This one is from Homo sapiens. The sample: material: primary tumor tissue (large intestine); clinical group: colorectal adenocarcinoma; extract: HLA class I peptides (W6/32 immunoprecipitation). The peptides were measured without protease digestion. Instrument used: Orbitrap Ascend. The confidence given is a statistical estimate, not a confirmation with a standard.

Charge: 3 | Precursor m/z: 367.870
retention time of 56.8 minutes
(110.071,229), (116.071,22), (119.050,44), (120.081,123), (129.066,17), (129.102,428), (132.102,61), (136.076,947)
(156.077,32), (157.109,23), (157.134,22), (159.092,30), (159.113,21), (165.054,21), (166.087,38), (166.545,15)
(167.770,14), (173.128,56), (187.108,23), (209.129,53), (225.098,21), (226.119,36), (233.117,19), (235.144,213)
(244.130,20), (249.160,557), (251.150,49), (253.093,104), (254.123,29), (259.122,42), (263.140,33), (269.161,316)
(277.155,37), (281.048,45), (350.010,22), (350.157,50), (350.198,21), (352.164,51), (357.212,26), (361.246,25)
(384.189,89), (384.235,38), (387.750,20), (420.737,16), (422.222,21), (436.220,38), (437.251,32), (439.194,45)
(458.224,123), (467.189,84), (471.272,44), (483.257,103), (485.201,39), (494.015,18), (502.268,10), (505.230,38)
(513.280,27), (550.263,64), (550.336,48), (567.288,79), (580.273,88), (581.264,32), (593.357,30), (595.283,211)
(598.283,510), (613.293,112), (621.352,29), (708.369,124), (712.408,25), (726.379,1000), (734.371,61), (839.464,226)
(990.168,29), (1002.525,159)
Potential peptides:
* VYIKDVDHL: firm, 99%
PTMs: none
Molecular formula: C51H80N12O15
Calculated mass: 1100.5866 Da
Matched intensity: 69%
Cleavages seen: 8 of 8
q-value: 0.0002
From protein: Ubiquitin carboxyl-terminal hydrolase 40 (USP40, Q9NVE5)
Position in protein: 308-316
Order not shown by the fragments: none
Marked peaks: 726.379 = y6+; 136.076 = Imm-Y; 249.160 = internal YI-CO; 598.283 = y5+; 269.161 = y2+; 110.071 = Imm-H; 839.464 = y7+; 235.144 = a2+; 1002.525 = y8+; 708.369 = y6-H2O+; 458.224 = internal KDVD; 253.093 = internal DH; 483.257 = y4+; 384.189 = y3+; 580.273 = y5-H2O+; 467.189 = internal DVDH; 132.102 = y1+; 352.164 = internal VDH; 251.150 = y2-H2O+; 277.155 = internal YI; 263.140 = b2+; 357.212 = internal IKD; 225.098 = internal DH-CO; 244.130 = internal KD